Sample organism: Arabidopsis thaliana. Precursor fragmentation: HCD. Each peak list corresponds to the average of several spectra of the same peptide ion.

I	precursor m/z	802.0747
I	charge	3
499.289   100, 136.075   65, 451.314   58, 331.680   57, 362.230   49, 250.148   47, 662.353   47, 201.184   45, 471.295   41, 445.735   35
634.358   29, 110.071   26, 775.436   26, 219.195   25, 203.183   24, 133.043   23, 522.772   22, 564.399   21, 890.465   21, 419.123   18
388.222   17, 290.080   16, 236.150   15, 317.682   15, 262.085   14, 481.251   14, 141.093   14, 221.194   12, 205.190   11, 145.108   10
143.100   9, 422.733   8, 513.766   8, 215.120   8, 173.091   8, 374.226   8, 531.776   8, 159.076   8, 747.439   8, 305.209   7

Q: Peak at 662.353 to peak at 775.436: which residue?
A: Gap 113.083: leucine or isoleucine (L/I), residue mass 113.084.

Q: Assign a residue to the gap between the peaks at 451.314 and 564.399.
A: The step is 113.085; leucine or isoleucine (L/I) has residue mass 113.084 and matches it.

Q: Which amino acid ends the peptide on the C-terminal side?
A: Lysine (K).

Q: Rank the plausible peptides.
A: (itraq8)-GHYLN(deam)ATAGTC(cam)EEMIK(itraq8)
Reliability: 0.99

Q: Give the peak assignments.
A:
ion	m/z
immonium H	110.071
immonium C(cam)	133.043
immonium Y	136.075
int(GT)	159.076
int(AT)	173.091
b2++	250.148
int(TC(cam))	262.085
int(C(cam)E)	290.080
intact tag	305.209
b3++	331.680
b1+	362.230
b4++	388.222
int(C(cam)EE)	419.123
b5++	445.735
y1+	451.314
a2+	471.295
b6++	481.251
b2+	499.289
b7-H2O++	522.772
b7++	531.776
y2+	564.399
a3+	634.358
b3+	662.353
a4+	747.439
b4+	775.436
b5+	890.465

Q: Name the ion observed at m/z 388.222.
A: The peak at m/z 388.222 is assigned to b4++, which represents the first 4 residues (GHYL), charge 2+.

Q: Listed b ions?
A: b1, b2, b3, b4, b5, b6 and b7.